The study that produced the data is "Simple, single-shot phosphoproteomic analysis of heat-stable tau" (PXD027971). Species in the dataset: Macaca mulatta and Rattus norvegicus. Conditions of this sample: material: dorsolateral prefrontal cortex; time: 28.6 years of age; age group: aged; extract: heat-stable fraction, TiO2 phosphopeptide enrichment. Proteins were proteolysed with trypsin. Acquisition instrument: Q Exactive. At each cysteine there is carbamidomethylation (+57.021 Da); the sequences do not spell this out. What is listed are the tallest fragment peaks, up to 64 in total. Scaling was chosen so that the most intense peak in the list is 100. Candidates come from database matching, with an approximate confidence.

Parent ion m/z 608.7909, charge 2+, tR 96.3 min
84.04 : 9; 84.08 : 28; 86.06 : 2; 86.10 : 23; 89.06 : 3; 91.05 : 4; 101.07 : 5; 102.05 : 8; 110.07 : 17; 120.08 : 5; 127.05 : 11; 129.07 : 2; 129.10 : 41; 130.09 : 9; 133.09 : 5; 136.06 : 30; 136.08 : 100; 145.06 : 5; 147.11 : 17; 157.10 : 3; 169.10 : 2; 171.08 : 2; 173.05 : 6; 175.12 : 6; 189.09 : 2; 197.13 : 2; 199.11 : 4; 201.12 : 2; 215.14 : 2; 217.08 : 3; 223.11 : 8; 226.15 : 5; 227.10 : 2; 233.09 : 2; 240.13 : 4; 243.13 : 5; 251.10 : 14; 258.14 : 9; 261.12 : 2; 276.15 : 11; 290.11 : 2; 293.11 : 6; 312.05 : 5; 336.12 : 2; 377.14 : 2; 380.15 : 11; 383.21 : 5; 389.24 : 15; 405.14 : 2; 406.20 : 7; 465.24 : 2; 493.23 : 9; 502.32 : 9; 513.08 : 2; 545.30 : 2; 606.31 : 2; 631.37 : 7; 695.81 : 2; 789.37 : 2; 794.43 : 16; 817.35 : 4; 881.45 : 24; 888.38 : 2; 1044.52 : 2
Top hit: GDYSYEIIEK
Posterior probability: 0.99
Competing matches: none
Molecular formula: C55H81N11O20 | Calculated mass: 1215.5659 Da | Backbone bonds with an ion: 8 of 9 | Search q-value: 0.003 | Neutral mass: 1215.567 Da | Specificity: one end was not made by the enzyme | Stretches of unproven order: G1-D2
Assignments: immonium E-H2O 84.04; immonium K-NH3 84.08; immonium L/I 86.10; immonium E 102.05; y1-H2O 129.10; y1-NH3 130.09; immonium Y 136.08; a2 145.06; y1 147.11; b2 173.05; int EI-CO 215.14; int YS-CO 223.11; int YS-H2O 233.09; int EI 243.13; int YS 251.10; y2-H2O 258.14; y2 276.15; int YE 293.11; b3 336.12; int SYE 380.15; y3 389.24; b4-H2O 405.14; int YEI 406.20; int SYEI 493.23; y4 502.32; y5 631.37; y6 794.43; y7 881.45; y8 1044.52